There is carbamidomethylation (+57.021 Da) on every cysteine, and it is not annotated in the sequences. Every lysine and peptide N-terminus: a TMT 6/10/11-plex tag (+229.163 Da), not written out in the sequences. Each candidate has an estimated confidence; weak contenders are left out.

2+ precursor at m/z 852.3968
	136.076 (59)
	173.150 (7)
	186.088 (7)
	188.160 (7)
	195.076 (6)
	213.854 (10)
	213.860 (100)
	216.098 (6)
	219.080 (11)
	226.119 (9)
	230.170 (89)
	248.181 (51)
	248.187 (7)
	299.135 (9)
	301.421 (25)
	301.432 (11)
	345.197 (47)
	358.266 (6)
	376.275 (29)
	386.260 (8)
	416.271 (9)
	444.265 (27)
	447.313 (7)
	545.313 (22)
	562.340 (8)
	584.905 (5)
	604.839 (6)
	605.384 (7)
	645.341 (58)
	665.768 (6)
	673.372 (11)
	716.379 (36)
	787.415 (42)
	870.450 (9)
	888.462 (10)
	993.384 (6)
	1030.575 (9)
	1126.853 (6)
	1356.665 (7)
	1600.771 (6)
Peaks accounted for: no assignments
Interpretation: unassigned
Measured neutral mass: 1702.779 Da

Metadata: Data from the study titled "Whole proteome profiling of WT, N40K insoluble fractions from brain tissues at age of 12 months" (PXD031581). The biological material was derived from Mus musculus. Sample details: run type: fraction series; material: hippocampus; time: 12 months of age; extract: RIPA-insoluble fraction (8 M urea, 2% SDS); tmt mix: wild type and N40K transgenic; fraction: 29. Digestion: trypsin. Acquisition details: instrument Q Exactive HF, fragmentation HCD.